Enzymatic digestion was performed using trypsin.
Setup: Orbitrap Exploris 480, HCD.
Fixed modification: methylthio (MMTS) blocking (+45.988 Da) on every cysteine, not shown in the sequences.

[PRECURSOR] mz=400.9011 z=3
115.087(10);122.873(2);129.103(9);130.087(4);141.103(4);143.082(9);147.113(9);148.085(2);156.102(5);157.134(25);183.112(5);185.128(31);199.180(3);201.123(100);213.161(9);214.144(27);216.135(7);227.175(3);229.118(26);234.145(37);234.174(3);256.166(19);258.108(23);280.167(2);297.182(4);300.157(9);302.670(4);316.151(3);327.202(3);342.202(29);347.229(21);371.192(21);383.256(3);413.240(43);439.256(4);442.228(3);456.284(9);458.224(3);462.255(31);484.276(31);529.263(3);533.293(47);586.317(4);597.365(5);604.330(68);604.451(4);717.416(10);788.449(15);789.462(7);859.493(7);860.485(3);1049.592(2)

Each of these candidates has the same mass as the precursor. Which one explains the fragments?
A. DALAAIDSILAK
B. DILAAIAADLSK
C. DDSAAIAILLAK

DILAAIAADLSK, choice B.

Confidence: 0.99
What each peak is: 115.087: int AA-CO, 129.103: y1-H2O, 130.087: y1-NH3, 143.082: int AA, 147.113: y1, 157.134: int LA-CO, 185.128: int LA, 199.180: int IL-CO, 201.123: a2, 216.135: y2-H2O, 227.175: int IL, 229.118: b2, 234.145: y2, 256.166: int LAA, 258.108: int AAD, 300.157: int ADL, 302.670: y6++, 316.151: int DLS, 327.202: int AAIA, 342.202: b3, 347.229: y3, 371.192: int IAAD, 413.240: b4, 456.284: a5, 462.255: y4, 484.276: b5, 533.293: y5, 586.317: y6-H2O, 597.365: b6, 604.330: y6, 717.416: y7, 788.449: y8, 859.493: y9